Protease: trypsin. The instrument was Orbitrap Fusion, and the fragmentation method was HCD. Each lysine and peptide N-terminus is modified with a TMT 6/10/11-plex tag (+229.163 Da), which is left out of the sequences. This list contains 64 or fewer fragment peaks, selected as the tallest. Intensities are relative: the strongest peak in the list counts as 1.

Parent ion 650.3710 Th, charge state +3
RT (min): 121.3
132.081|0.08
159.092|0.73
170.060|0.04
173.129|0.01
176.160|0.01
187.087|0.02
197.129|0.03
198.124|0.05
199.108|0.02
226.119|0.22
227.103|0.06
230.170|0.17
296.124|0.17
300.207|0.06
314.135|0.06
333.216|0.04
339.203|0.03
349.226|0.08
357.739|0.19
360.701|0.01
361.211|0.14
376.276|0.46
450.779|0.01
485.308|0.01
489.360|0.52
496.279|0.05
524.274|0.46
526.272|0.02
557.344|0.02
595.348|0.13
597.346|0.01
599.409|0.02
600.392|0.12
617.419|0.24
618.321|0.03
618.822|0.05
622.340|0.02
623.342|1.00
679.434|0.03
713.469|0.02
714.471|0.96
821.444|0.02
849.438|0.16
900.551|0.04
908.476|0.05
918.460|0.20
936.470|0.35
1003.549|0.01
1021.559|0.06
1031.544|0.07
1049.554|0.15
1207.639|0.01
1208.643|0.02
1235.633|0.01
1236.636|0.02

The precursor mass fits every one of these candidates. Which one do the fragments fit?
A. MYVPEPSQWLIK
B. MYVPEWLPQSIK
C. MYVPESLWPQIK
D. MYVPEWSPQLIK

Answer: C (MYVPESLWPQIK). b and y ions matched in the spectrum: 6 for A, 6 for B, 14 for C and 6 for D.

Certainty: 99%
What each peak is:
- W immonium, 159.092
- VP internal, 197.129
- PQ-CO internal, 198.124
- PE-CO internal, 199.108
- PQ internal, 226.119
- PE internal, 227.103
- intact tag, 230.170
- PES-H2O internal, 296.124
- PES internal, 314.135
- a1, 333.216
- PQI internal, 339.203
- y4-NH3++, 349.226
- y4++, 357.739
- b1, 361.211
- y1, 376.276
- y5++, 450.779
- y2, 489.360
- a2, 496.279
- b2, 524.274
- a3, 595.348
- y3-H2O, 599.409
- y3-NH3, 600.392
- y3, 617.419
- b3, 623.342
- y4, 714.471
- a5, 821.444
- b5, 849.438
- y5, 900.551
- a6, 908.476
- b6-H2O, 918.460
- b6, 936.470
- a7, 1021.559
- b7-H2O, 1031.544
- b7, 1049.554
- a8, 1207.639
- a8 iso1, 1208.643
- b8, 1235.633
- b8 iso1, 1236.636